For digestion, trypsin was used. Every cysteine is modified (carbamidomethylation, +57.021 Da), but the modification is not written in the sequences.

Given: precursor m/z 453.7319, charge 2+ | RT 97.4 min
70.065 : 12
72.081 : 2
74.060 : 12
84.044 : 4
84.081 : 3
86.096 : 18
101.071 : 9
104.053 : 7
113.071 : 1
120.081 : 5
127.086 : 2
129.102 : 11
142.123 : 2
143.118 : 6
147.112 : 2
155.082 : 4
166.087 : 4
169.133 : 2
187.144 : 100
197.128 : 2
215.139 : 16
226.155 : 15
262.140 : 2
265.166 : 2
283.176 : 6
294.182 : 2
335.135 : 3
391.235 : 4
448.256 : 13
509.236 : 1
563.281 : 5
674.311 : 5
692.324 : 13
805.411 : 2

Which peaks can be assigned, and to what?
* 166.087 = y1 +F
* 294.182 = y2 +K
* 391.235 = y3 +P
* 448.256 = y4 +G
* 563.281 = y5 +D
* 692.324 = y6 +E
* 805.411 = y7 +L
* 215.139 = b2 +TL
* 674.311 = y6-H2O
* 197.128 = b2-H2O
* 74.060 = a1
* 187.144 = a2
* 127.086 = internal GP-CO
* 155.082 = internal GP
* 226.155 = internal PK
* 283.176 = internal GPK
* 70.065 = immonium P
* 84.044 = immonium E-H2O
* 84.081 = immonium K-NH3
* 86.096 = immonium L/I
* 120.081 = immonium F

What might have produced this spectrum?
TLEDGPKF
Reliability: firm, 99%
Close rivals: n/a

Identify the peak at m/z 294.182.
The signal at m/z 294.182 corresponds to y2, namely the last 2 residues (KF), charge 1+.